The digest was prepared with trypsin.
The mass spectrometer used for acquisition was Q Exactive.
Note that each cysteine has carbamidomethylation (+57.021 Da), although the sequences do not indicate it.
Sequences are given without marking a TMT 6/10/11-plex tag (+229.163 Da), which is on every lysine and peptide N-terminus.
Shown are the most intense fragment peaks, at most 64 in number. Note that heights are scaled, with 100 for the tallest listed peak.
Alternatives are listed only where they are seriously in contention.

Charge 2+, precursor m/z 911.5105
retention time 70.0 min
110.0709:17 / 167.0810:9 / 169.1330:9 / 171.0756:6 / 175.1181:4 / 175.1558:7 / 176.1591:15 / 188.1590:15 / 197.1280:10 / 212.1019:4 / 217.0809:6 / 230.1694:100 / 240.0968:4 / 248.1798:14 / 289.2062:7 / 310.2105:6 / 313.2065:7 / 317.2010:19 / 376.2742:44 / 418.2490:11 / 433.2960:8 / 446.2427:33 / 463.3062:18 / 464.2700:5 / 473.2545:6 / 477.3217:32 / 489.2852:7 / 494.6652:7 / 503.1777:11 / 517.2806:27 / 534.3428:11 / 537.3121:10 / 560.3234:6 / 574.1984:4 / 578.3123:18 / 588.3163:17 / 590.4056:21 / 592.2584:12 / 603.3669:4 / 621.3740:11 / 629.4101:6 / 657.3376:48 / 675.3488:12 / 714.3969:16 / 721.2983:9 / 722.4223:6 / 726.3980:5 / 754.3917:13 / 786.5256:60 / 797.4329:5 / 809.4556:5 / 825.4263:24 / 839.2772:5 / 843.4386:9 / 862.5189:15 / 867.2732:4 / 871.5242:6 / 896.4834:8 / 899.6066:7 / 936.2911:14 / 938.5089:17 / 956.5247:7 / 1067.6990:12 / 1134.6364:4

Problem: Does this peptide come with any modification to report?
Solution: Yes, record phosphorylation on S5.

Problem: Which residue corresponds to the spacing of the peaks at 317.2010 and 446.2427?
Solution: The interval measures 129.0417 and matches glutamate (E), residue mass 129.0426.

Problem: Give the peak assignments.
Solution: 376.2742 [y1 +K]; 477.3217 [y2 +T]; 590.4056 [y3 +I]; 786.5256 [y5 +PV]; 899.6066 [y6 +L]; 1067.6990 [y8 +PA]; 317.2010 [b1 +S]; 446.2427 [b2 +E]; 517.2806 [b3 +A]; 588.3163 [b4 +A]; 657.3376 [b5-H3PO4]; 754.3917 [b6-H3PO4]; 825.4263 [b7-H3PO4]; 938.5089 [b8-H3PO4]; 1134.6364 [b10-H3PO4]; 289.2062 [a1]; 418.2490 [a2]; 489.2852 [a3]; 560.3234 [a4]; 862.5189 [parent-H3PO4^2]; 169.1330 [internal-PV-CO]; 197.1280 [internal-PV]; 310.2105 [internal-LPV]; 230.1694 [intact tag]

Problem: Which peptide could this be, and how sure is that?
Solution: {"SEAAS(ph)PALPVITK": "99%"}

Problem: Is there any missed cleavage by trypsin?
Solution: It has none.

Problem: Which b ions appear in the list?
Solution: b1, b2, b3 and b4.